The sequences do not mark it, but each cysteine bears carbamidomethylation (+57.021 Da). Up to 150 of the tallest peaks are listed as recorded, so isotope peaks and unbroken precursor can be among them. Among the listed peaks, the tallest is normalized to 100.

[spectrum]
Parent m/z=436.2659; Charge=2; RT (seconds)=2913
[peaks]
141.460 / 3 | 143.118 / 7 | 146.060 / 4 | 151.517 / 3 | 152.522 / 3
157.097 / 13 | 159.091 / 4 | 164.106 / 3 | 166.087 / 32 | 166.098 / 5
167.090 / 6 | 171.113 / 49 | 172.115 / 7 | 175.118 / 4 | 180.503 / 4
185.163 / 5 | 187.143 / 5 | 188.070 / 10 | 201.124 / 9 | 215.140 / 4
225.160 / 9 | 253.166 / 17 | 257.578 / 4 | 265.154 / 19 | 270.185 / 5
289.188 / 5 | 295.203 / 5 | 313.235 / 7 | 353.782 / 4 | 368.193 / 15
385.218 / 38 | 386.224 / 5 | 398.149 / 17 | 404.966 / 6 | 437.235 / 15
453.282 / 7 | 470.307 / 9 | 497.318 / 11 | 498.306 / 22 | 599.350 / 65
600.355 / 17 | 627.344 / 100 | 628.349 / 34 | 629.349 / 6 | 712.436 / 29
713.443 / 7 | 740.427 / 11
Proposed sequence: LRDIELL - 80%
Marked peaks: 627.344 is b5, 599.350 is a5, 385.218 is b3, 628.349 is b5 isotope, 712.436 is a6, 498.306 is b4, 600.355 is a5 isotope, 253.166 is b2-NH3, 368.193 is b3-NH3, 740.427 is b6, 470.307 is a4, 713.443 is a6 isotope, 629.349 is b5 2nd isotope, 386.224 is b3 isotope

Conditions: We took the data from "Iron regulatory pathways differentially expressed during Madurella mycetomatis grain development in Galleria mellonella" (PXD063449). Sample from Madurella mycetomatis. Sample conditions: strain: MM55; material: mycelia; treatment: iron limitation; time: 7 days; medium: iron-deplete yeast nitrogen base with glucose and glutamine, pH 6.5; extract: SDS lysate, FASP tryptic digest. Digestion enzyme: trypsin. Tandem mass spectra were obtained on Q Exactive by means of HCD fragmentation.